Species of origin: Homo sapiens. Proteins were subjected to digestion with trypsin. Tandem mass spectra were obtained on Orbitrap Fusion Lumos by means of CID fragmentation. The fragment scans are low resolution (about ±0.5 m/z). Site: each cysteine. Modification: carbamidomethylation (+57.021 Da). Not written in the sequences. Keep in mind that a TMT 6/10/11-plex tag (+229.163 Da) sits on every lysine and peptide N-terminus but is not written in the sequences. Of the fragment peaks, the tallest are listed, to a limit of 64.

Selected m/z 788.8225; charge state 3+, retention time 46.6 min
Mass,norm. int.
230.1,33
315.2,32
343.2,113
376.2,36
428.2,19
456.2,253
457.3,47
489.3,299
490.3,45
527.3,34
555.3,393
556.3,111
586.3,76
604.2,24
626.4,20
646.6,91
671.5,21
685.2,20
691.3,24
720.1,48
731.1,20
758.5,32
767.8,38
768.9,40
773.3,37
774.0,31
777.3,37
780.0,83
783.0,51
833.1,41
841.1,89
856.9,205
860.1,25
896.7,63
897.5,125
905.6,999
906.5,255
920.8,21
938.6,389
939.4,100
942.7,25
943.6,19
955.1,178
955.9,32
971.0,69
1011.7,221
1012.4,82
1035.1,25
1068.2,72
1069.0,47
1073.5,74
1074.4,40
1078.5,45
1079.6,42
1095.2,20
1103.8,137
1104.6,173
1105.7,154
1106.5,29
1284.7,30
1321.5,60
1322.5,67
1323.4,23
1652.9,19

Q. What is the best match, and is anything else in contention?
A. LLVPPLCIRPSVVSDLK
Confidence: 99%
Next best: none close

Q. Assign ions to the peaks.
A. 315.2 a1 | 343.2 b1 | 376.2 y1 | 428.2 a2 | 456.2 b2 | 457.3 b2 isotope | 489.3 y2 | 490.3 y2 isotope | 527.3 a3 | 555.3 b3 | 556.3 b3 isotope | 586.3 y3-H2O | 646.6 b9 2+ | 691.3 y4 | 773.3 y5-NH3 | 856.9 y13 2+ | 905.6 y14 2+ | 938.6 b15 2+ | 955.1 y15 2+ | 1011.7 y16 2+ | 1073.5 y8 | 1074.4 y8 isotope

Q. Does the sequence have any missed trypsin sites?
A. Missed cleavages: none.

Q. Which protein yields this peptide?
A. DNA-directed RNA polymerase III subunit RPC1 (POLR3A, O14802), residues 255 to 271.